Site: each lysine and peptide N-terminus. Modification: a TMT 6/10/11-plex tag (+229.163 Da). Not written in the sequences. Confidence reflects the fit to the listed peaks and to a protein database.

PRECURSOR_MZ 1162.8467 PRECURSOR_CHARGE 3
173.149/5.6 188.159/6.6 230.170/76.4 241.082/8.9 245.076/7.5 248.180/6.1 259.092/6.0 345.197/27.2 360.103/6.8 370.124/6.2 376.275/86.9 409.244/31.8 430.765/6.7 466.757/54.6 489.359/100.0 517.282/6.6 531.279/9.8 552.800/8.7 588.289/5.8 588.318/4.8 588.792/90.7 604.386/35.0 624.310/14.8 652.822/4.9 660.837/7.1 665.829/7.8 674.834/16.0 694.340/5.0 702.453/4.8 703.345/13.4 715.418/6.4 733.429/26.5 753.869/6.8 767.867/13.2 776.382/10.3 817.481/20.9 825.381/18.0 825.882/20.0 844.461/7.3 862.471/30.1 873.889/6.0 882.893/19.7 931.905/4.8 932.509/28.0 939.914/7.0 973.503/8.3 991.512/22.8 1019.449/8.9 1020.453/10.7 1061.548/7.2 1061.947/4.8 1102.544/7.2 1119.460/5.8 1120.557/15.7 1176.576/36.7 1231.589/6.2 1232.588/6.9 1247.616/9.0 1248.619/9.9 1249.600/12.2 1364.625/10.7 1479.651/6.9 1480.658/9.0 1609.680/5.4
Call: DKDDEDATGEDDNEDDEEEEEDIK, secure, 99%
PTMs: only the fixed ones
Monoisotopic mass: 3485.5058 Da
Precursor mass error: +3.6 ppm
Bond coverage: 23 of 23
Measured neutral mass: 3485.518 Da
Residues whose order the peaks leave open: none
Marked peaks: [(230.170, "intact tag"), (241.082, "int(EE-H2O)"), (245.076, "int(DE)"), (259.092, "int(EE)"), (345.197, "b1"), (360.103, "int(DDE)"), (376.275, "y1"), (409.244, "b3^2"), (466.757, "b4^2"), (489.359, "y2"), (531.279, "b5^2"), (588.318, "int(KDD)"), (588.792, "b6^2"), (604.386, "y3"), (624.310, "b7^2"), (665.829, "b8-H2O^2"), (674.834, "b8^2"), (694.340, "b9-H2O^2"), (702.453, "b2"), (703.345, "b9^2"), (715.418, "y4-H2O"), (733.429, "y4"), (767.867, "b10^2"), (817.481, "b3"), (825.381, "b11^2"), (825.882, "b11^2+i"), (844.461, "y5-H2O"), (862.471, "y5"), (873.889, "b12-H2O^2"), (882.893, "b12^2"), (932.509, "b4"), (939.914, "b13^2"), (973.503, "y6-H2O"), (991.512, "y6"), (1061.548, "b5"), (1061.947, "b15^2"), (1102.544, "y7-H2O"), (1119.460, "b16^2"), (1120.557, "y7"), (1176.576, "b6"), (1231.589, "y8-H2O"), (1232.588, "y8-H2O+i"), (1247.616, "b7"), (1248.619, "b7+i"), (1249.600, "y8"), (1364.625, "y9"), (1479.651, "y10"), (1480.658, "y10+i")]

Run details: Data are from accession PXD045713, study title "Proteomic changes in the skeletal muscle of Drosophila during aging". The sample was obtained from Drosophila melanogaster. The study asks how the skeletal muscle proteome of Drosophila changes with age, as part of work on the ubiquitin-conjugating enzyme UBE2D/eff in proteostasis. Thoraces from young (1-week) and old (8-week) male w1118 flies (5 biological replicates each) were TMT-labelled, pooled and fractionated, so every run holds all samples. Recorded for this sample: run type: fraction series; strain: w1118; material: thorax (skeletal muscle), male; mixed conditions: age 1 week and 8 weeks; fraction: 9. The proteins had been digested by trypsin. The peptide ions were fragmented by HCD; the mass spectrometer was Orbitrap Fusion.